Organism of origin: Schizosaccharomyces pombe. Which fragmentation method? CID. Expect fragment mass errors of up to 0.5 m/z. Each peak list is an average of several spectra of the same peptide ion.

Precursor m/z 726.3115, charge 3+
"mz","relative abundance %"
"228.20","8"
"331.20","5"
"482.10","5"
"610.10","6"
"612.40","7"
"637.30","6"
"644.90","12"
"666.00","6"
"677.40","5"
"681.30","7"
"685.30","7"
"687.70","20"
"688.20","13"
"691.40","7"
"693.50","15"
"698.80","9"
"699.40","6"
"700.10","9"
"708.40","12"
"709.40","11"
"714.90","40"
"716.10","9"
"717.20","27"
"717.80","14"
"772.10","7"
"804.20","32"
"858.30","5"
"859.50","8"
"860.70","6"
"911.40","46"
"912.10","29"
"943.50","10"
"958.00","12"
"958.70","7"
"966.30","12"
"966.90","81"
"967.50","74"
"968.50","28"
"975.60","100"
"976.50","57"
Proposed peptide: VQQSQFGESAYDEDM[Oxidation]DRR [90%]
Modifications: oxidation on M15
Elemental formula: C88H133N27O36S
Bond coverage: 6 of 17
From protein: Chromatin structure-remodeling complex subunit snf21 (snf21, Q9UTN6)
Protein positions: 366-383
Ions assigned: 228.20 -> b2; 331.20 -> y2; 637.30 -> y10^2; 691.40 -> y5-NH3; 693.50 -> y17^3 or y11-NH3^2; 708.40 -> y5; 804.20 -> y13^2; 911.40 -> y15^2; 966.30 -> y16-H2O^2; 975.60 -> y16^2